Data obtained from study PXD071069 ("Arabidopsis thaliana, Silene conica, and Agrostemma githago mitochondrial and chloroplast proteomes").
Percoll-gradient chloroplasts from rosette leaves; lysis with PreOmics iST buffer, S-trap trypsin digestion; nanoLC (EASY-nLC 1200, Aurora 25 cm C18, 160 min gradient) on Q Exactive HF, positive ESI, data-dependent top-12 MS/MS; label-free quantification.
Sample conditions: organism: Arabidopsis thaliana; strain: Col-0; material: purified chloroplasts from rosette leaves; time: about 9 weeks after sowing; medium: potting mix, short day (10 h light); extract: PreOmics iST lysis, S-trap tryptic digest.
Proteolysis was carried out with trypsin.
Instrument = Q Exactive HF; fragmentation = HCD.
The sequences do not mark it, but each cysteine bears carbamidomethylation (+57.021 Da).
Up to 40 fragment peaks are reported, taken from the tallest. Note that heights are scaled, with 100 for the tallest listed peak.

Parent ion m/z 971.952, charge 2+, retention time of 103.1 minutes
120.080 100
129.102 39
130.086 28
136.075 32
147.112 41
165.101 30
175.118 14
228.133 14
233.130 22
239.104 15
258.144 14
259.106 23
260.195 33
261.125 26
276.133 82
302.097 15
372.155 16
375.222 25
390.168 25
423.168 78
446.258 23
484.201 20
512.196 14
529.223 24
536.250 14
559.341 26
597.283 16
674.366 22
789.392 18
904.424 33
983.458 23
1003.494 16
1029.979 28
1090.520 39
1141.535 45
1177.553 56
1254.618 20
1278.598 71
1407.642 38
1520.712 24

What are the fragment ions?
Imm-F (120.08), b2 (276.13), b3 (423.17), y12 (1278.60), y11 (1177.55), y1 (147.11), y10 (1090.52), y1-H2O (129.10), y13 (1407.64), y2 (260.20), y8 (904.42), y1-NH3 (130.09), y5 (559.34), internal M[Oxidation]L (261.13), internal M[Oxidation]LE (390.17), y3 (375.22), y14 (1520.71), y4 (446.26), b2-NH3 (259.11), y6 (674.37), internal M[Oxidation]L-CO (233.13), y7 (789.39), internal M[Oxidation]LE-H2O (372.16), y9 (1003.49), b4 (536.25)

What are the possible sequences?
FQM[Oxidation]LETSSVDDDLADLK - very strong, 99%

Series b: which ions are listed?
b2, b3 and b4.

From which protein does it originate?
Membrane-associated protein VIPP1, chloroplastic (VIPP1, O80796, Arabidopsis thaliana), residues 268 to 284 (other genes whose proteins hold it: 4).